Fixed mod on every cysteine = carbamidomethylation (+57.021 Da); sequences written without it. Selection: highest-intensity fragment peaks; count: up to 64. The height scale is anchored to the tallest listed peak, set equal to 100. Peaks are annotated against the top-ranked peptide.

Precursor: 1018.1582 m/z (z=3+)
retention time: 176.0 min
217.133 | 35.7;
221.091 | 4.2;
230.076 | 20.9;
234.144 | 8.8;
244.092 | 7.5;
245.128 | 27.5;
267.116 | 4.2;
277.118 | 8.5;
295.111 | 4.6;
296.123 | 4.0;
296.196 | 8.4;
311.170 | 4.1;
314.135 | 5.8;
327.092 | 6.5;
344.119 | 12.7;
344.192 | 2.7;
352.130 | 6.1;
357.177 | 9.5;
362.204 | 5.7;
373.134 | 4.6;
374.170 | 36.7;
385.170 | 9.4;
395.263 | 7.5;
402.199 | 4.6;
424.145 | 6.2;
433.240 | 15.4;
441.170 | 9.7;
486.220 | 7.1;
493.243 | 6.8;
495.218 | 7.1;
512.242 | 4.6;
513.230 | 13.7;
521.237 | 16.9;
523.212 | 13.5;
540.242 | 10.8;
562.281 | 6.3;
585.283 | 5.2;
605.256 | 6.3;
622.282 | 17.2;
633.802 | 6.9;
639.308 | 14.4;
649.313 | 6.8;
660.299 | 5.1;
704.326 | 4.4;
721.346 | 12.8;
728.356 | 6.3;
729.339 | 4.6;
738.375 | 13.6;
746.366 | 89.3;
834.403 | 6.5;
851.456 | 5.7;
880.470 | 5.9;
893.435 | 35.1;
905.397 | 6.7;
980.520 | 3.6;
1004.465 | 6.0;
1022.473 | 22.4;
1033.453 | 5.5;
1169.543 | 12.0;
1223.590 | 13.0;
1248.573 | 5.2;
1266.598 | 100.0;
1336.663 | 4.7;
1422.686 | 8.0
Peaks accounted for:
| m/z | ion |
|---|---|
| 234.144 | y2 |
| 362.204 | y3 |
| 433.240 | y4 |
| 562.281 | y5 |
| 649.313 | y6 |
| 746.366 | y7 |
| 893.435 | y8 |
| 1022.473 | y9 |
| 1169.543 | y10 |
| 585.283 | y10++ |
| 1266.598 | y11 |
| 633.802 | y11++ |
| 1422.686 | y13 |
| 230.076 | b2 |
| 344.119 | b3 |
| 441.170 | b4 |
| 540.242 | b5 |
| 639.308 | b6 |
| 738.375 | b7 |
| 851.456 | b8 |
| 1223.590 | b11 |
| 1336.663 | b12 |
| 344.192 | y3-H2O |
| 728.356 | y7-H2O |
| 729.339 | y7-NH3 |
| 1004.465 | y9-H2O |
| 1248.573 | y11-H2O |
| 327.092 | b3-NH3 |
| 424.145 | b4-NH3 |
| 523.212 | b5-NH3 |
| 622.282 | b6-NH3 |
| 721.346 | b7-NH3 |
| 512.242 | a5 |
| 217.133 | PF-CO internal |
| 221.091 | YG internal |
| 244.092 | EN internal |
| 245.128 | PF internal |
| 267.116 | MY-CO internal |
| 277.118 | FE internal |
| 295.111 | MY internal |
| 296.123 | PSE-H2O internal |
| 296.196 | PVV internal |
| 311.170 | NPV internal |
| 314.135 | PSE internal |
| 352.130 | MYG internal |
| 357.177 | LEN internal |
| 373.134 | ENE internal |
| 374.170 | PFE internal |
| 385.170 | PSEA internal |
| 395.263 | PVVV internal |
| 486.220 | LENE internal |
| 513.230 | PSEAQ internal |
| 521.237 | PFEF internal |
Leading candidate: DNNPVVVLENELMYGVPFEFPSEAQSK 99%
Modifications: none
Precursor mass error: -0.3 ppm
Intensity explained: 92%
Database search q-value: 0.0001
Protein: Pyruvate dehydrogenase E1 component subunit beta (PDHB, A0ABI7YSZ8)
Precursor neutral mass: 3051.453 Da

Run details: Biological source: Felis catus. Sample details: material: brain tissue; health: healthy. The protease here was trypsin. The instrument in this experiment was Q Exactive HF; ions were fragmented by HCD.